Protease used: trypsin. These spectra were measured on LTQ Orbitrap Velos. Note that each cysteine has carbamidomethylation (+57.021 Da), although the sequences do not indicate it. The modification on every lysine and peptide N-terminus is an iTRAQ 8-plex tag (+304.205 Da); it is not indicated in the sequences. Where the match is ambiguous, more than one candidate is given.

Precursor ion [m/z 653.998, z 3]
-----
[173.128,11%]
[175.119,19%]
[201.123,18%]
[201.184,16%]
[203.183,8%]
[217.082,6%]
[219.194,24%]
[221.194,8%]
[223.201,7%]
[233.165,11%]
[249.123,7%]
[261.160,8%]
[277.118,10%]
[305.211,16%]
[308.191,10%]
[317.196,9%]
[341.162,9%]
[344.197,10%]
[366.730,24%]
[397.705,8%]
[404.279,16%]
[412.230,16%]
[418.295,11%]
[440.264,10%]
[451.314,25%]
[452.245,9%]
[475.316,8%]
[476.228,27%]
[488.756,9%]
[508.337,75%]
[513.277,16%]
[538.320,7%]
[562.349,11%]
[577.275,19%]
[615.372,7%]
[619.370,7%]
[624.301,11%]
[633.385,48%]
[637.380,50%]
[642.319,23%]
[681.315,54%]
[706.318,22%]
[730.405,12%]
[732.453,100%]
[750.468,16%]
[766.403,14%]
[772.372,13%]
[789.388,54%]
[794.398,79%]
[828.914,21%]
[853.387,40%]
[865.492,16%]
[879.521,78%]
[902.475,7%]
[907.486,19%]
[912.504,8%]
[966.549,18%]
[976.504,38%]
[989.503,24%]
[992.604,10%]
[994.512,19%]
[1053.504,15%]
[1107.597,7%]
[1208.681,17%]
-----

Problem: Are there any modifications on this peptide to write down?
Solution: Yes, as follows: oxidation on M1 and oxidation on M14.

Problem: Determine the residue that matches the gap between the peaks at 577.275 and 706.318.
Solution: Peak-to-peak difference 129.043; matches glutamate (E), residue mass 129.043.

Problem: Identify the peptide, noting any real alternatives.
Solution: M(+15.99)GDGLISIFETPGM(+15.99)R, probability 99%

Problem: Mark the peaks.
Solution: 175.119: y1; 305.211: tag ion; 412.230: y4-CH4SO; 452.245: b1; 476.228: y4; 513.277: y5-CH4SO; 577.275: y5; 624.301: b3; 642.319: y6-CH4SO; 681.315: b4; 706.318: y6; 730.405: b5-CH4SO; 766.403: a5; 789.388: y7-CH4SO; 794.398: b5; 853.387: y7; 902.475: y8-CH4SO; 907.486: b6; 976.504: b7-H2O; 989.503: y9-CH4SO; 994.512: b7; 1053.504: y9; 1107.597: b8

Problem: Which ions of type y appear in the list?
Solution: y1, y4, y5, y6, y7 and y9.

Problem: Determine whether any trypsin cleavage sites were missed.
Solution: No missed cleavages.

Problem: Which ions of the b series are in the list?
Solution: b1, b3, b4, b5, b6, b7 and b8.

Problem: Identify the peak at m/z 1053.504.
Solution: It is y9 at m/z 1053.504: the last 9 residues (SIFETPGMR), charge 1+.